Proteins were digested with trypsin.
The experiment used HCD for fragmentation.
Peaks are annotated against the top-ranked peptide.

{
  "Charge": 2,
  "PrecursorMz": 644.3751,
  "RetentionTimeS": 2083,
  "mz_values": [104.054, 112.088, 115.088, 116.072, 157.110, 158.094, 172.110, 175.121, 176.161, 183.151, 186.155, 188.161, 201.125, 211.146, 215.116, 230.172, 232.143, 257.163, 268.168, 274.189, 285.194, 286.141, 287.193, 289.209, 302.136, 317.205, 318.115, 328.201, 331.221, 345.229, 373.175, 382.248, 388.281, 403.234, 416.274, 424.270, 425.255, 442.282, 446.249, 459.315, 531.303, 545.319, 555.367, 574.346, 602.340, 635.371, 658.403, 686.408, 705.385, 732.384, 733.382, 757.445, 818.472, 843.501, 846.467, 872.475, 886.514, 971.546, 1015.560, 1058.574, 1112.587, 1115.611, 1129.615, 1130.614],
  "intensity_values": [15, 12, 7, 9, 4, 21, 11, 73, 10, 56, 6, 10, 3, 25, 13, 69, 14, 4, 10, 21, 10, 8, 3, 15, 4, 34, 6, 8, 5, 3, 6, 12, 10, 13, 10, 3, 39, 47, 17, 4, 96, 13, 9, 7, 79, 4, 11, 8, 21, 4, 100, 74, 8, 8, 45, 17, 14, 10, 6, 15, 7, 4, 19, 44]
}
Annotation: imm M 104.054, imm R-NH3 112.088, y1-H2O 157.110, y1-NH3 158.094, y1 175.121, internal IP-CO 183.151, internal IP 211.146, y2-NH3 215.116, tag ion 230.172, y2 232.143, internal PIG 268.168, internal VDA 286.141, a1 289.209, b1 317.205, internal DAM 318.115, y3-NH3 328.201, y3 345.229, a2 388.281, b2 416.274, y4-H2O 424.270, y4-NH3 425.255, y4 442.282, b3 531.303, y5 555.367, a4 574.346, b4 602.340, p-H2O++ 635.371, y6 686.408, a5 705.385, b5 733.382, y7 757.445, a6 818.472, b6 846.467, y8 872.475, y9 971.546
Sequences that fit:
#1 (+229.16)-SVDAMIPIGR - firm, 99%
Modified residues: a TMT 6/10/11-plex tag on the N-terminus; Precursor mass error: +10.6 ppm; Matched intensity: 77%; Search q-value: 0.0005; Neutral mass: 1286.736 Da; Order not fixed by the main ion series: none